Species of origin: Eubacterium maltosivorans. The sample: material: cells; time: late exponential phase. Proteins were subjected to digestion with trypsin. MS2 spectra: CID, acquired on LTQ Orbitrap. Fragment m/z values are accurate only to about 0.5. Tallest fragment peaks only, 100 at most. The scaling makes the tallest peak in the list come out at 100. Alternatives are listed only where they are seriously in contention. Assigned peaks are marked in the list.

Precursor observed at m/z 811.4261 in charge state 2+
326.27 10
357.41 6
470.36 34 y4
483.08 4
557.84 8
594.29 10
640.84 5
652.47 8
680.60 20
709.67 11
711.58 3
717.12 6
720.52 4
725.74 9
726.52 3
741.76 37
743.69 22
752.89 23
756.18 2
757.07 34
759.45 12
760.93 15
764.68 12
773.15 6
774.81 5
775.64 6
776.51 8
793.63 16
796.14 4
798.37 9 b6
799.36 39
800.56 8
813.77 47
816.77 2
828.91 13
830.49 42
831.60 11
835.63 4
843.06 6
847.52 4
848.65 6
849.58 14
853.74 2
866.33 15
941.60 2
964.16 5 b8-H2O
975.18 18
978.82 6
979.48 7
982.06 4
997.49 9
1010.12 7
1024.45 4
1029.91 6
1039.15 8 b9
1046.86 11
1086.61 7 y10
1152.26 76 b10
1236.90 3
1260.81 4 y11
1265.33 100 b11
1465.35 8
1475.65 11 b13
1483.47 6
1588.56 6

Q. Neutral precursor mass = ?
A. 1620.838 Da, the result of (m/z minus 1.00728) times 2.

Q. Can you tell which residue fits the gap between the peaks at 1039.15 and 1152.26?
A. That is a gap of 113.11, so it matches leucine or isoleucine (L/I) (residue mass 113.08).

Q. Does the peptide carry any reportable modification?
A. Yes. Present: propionamide on C4.

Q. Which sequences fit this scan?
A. DMDC[+71.0371]YVLAGIIPLK
Chance of being right: 90%

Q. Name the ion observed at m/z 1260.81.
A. What appears at m/z 1260.81 is y11, namely the last 11 residues (CYVLAGIIPLK), charge 1+.

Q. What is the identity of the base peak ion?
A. m/z 1265.33: b11, the first 11 residues (DMDCYVLAGII), charge 1+.